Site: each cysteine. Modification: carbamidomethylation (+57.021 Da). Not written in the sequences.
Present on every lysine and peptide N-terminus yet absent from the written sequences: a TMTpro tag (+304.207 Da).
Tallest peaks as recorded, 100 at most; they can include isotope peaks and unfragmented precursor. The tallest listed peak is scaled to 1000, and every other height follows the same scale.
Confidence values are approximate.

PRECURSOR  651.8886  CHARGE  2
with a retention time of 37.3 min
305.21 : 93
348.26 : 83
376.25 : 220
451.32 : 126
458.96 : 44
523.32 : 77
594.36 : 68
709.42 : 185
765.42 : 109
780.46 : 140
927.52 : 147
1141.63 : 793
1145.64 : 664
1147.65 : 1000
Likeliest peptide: AFAGNSK
Confidence: firm, 99%
Lower-ranked matches: nothing close
Chemical formula: C46[13C]14H97N11[15N]4O16; Mass error: +2.9 ppm; Matched intensity: 33%; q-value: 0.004; Source protein: Exosome complex component 10 (EXOSC10, Q01780); Protein's organism: Homo sapiens; Order taken from the database: G4-N5
Interpreted peaks: 451.32 y1, 709.42 y4, 780.46 y5, 927.52 y6, 376.25 b1, 523.32 b2, 594.36 b3, 765.42 b5, 348.26 a1, 305.21 intact tag

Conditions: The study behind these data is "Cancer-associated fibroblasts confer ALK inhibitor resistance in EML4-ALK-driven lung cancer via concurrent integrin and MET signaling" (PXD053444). Sample source (organism): Homo sapiens. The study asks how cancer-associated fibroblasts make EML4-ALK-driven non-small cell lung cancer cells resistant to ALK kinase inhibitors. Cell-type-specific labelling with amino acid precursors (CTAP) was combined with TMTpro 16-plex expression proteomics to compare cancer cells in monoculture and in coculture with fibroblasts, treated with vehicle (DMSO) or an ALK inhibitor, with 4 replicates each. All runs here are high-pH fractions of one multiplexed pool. The sample: run type: fraction series; extract: whole proteome (no phospho-enrichment); tmt channels: vehicle (DMSO) or ALK inhibitor (AL1), monoculture or coculture with fibroblasts, 4 replicates each; fraction: 20. Proteolysis: trypsin. Instrument | Q Exactive.